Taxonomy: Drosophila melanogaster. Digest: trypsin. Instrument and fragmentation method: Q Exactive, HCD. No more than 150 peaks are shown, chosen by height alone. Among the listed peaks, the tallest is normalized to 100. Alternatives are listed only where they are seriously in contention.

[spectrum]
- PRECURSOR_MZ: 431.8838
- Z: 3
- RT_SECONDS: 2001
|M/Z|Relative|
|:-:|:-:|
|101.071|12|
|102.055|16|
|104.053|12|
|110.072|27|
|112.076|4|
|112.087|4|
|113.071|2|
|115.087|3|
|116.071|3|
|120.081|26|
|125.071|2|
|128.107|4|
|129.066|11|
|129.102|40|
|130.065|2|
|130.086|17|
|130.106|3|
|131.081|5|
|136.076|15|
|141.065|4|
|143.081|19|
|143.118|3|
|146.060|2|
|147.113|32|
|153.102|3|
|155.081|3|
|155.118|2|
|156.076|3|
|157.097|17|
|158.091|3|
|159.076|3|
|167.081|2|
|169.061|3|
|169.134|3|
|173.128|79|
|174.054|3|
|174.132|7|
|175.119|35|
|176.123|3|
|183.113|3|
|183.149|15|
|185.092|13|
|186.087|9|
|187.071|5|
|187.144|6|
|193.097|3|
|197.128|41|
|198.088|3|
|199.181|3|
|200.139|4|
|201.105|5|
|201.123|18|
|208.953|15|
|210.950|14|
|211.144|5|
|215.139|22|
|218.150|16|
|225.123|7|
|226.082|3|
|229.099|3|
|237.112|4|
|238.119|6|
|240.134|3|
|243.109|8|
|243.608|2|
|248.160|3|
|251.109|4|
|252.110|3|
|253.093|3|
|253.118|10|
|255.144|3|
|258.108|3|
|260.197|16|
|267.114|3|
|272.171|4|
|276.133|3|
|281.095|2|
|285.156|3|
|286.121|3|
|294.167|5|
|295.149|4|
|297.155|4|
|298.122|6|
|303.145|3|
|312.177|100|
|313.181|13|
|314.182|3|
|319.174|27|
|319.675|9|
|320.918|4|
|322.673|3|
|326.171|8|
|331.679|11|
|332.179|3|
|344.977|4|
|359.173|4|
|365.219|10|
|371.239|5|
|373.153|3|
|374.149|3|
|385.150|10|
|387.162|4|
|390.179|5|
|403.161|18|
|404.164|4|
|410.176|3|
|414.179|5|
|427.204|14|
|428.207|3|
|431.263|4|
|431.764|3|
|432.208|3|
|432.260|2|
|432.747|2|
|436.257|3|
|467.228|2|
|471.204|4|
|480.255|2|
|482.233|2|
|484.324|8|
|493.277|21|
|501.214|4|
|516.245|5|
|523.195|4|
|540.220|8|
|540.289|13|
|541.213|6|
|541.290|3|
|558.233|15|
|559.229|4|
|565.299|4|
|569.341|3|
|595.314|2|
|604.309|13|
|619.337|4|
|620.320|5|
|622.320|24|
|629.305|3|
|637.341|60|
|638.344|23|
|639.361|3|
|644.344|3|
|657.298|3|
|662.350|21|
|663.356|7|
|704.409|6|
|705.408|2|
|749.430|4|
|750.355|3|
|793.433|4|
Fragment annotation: 101.071 (Q immonium) | 104.053 (M immonium) | 110.072 (H immonium) | 112.087 (R-17 immonium) | 157.097 (a2) | 158.091 (y1-17) | 167.081 (b2-18) | 175.119 (y1) | 176.123 (y1 M+1) | 185.092 (b2) | 243.109 (int GQG) | 285.156 (int QGV) | 286.121 (int PMG) | 294.167 (y2-18) | 295.149 (y2-17) | 298.122 (b3-18) | 312.177 (y2) | 313.181 (y2 M+1) | 314.182 (y2 M+2) | 319.174 (y5^2) | 319.675 (y5^2 M+1) | 326.171 (int PLD) | 373.153 (b4) | 374.149 (int MGQG) | 410.176 (y3-17) | 414.179 (int PMGQ) | 427.204 (y3) | 428.207 (y3 M+1) | 471.204 (int PMGQG) | 501.214 (b5) | 540.220 (b6-18) | 540.289 (y4) | 541.290 (y4 M+1) | 558.233 (b6) | 619.337 (y5-18) | 620.320 (y5-17) | 629.305 (a7) | 637.341 (y5) | 638.344 (y5 M+1) | 657.298 (b7) | 793.433 (y7)
Putative IDs:
#1 SPMGQGVPLDHR 99%
PTMs: none | Formula: C54H88N18O17S | Share of listed intensity explained: 37% | Cleavages seen: 9 of 11 | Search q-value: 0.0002 | Source protein: RNA-binding protein spenito (nito, Q7KMJ6) | Location: 203-214